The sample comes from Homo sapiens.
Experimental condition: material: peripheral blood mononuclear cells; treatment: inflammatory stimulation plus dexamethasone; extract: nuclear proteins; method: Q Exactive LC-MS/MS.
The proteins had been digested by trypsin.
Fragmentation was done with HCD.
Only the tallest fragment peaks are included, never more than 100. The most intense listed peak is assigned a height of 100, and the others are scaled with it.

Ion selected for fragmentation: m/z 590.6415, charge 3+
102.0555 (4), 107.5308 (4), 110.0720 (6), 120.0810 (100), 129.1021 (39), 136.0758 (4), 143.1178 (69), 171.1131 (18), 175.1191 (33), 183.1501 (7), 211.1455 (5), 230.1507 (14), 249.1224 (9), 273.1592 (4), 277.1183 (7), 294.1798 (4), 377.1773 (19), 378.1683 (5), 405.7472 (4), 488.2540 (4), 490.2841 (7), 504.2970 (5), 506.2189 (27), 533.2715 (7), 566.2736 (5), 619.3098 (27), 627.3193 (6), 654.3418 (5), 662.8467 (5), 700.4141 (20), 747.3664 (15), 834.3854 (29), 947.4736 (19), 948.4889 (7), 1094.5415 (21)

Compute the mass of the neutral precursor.
By the relation M = (m/z − 1.00728) × 3, M is 1768.903 Da.

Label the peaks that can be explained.
102.0555,imm E
120.0810,imm F
143.1178,a2
171.1131,b2
175.1191,y1
230.1507,int TK
249.1224,int FE-CO
277.1183,int FE
377.1773,y3
378.1683,int FET
506.2189,y4
619.3098,y5
747.3664,y6
834.3854,y7
947.4736,y8
1094.5415,y9

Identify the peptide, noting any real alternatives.
GIFETKFLSQIESDR (prob. 99%)